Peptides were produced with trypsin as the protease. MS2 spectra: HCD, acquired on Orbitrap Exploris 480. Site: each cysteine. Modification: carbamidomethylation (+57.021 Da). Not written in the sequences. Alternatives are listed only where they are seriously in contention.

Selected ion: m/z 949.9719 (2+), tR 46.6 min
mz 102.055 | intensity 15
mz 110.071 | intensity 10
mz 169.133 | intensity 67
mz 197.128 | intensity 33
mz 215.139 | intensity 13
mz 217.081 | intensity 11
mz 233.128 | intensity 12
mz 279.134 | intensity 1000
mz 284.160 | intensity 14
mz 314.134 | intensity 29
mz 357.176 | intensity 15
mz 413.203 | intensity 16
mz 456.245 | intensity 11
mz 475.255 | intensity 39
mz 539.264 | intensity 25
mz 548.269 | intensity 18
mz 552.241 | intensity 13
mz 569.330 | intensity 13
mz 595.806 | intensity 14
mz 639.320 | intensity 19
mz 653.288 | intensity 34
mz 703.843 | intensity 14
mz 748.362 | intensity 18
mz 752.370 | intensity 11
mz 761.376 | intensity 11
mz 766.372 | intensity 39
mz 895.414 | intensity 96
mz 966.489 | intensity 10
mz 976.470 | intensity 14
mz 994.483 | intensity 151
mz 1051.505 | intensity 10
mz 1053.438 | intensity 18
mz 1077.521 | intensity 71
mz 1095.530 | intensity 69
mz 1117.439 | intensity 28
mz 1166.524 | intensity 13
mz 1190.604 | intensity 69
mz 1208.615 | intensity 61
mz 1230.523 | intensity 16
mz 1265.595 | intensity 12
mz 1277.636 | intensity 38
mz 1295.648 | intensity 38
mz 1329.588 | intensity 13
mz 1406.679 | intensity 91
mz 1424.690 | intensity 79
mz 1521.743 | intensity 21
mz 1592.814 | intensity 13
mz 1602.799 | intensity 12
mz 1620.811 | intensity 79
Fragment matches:
immonium E	102.055
immonium H	110.071
int(PV-CO)	169.133
int(PV)	197.128
int(TL)	215.139
int(SE)	217.081
y2	279.134
int(SEP)	314.134
int(SEPV)	413.203
y4	475.255
b10-H2O++	539.264
b10++	548.269
b5	552.241
b11-H2O++	595.806
b12-H2O++	639.320
b6	653.288
b13-H2O++	703.843
b7-H2O	748.362
b14-H2O++	752.370
b14++	761.376
b7	766.372
b8	895.414
a9	966.489
b9-H2O	976.470
b9	994.483
b10-H2O	1077.521
b10	1095.530
b11-H2O	1190.604
b11	1208.615
b12-H2O	1277.636
b12	1295.648
b13-H2O	1406.679
b13	1424.690
b14	1521.743
a15	1592.814
b15-H2O	1602.799
b15	1620.811
ID: AIDDHTLEVTLSEPVPY, probability 0.99
Modified residues: none
Theoretical neutral mass: 1897.9309 Da
Error: -0.9 ppm
Intensity explained: 93%
Cleavages seen: 11 of 16
Observed mass: 1897.929 Da
Cleavage: one end was not made by the enzyme
Order not shown by the fragments: A1-H5, P16-Y17